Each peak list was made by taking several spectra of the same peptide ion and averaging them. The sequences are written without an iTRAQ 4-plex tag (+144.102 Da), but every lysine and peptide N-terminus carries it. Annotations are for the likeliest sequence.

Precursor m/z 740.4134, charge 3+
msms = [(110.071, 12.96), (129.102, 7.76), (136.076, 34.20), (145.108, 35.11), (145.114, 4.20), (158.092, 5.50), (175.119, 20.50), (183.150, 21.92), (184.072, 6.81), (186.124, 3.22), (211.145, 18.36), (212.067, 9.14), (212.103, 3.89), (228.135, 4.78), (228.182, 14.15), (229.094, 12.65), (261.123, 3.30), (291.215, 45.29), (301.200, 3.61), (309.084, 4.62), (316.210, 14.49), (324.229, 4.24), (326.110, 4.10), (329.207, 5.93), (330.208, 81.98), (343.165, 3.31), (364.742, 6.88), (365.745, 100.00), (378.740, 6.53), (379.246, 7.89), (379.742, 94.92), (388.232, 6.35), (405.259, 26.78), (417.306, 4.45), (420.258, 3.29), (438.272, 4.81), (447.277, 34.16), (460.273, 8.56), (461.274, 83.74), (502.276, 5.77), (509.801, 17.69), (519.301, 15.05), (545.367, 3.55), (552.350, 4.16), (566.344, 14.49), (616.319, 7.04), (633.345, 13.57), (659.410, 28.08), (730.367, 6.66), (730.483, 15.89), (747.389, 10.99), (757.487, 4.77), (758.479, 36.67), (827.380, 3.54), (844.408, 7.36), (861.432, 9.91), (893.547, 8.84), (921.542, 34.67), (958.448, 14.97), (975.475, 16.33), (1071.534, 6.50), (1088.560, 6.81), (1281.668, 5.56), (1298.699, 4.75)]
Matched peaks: 291.215 y1, 405.259 y2, 519.301 y3, 633.345 y4, 747.389 y5, 861.432 y6, 975.475 y7, 1088.560 y8, 1298.699 y10, 417.306 b1, 545.367 b2, 659.410 b3, 330.208 b3^2, 758.479 b4, 379.742 b4^2, 921.542 b5, 461.274 b5^2, 509.801 b6^2, 566.344 b7^2, 388.232 y2-NH3, 502.276 y3-NH3, 616.319 y4-NH3, 730.367 y5-NH3, 844.408 y6-NH3, 958.448 y7-NH3, 1071.534 y8-NH3, 1281.668 y10-NH3, 730.483 a4, 893.547 a5, 183.150 int. PL-CO, 211.145 int. PL, 228.135 int. LN, 229.094 int. NN, 261.123 int. YP, 324.229 int. PLL, 438.272 int. PLLN, 136.076 imm(Y), 145.108 tag ion
Candidate: KQNVYPLLNNNNNNK
Confidence: 0.99
Could also be: none in contention
PTMs: only the fixed ones; Formula: C88[13C]9H159N28[15N]3O28; Calculated monoisotopic mass: 2218.2184 Da; Matched intensity: 72%

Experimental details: Taxon: Plasmodium falciparum. Fragmentation was carried out by HCD.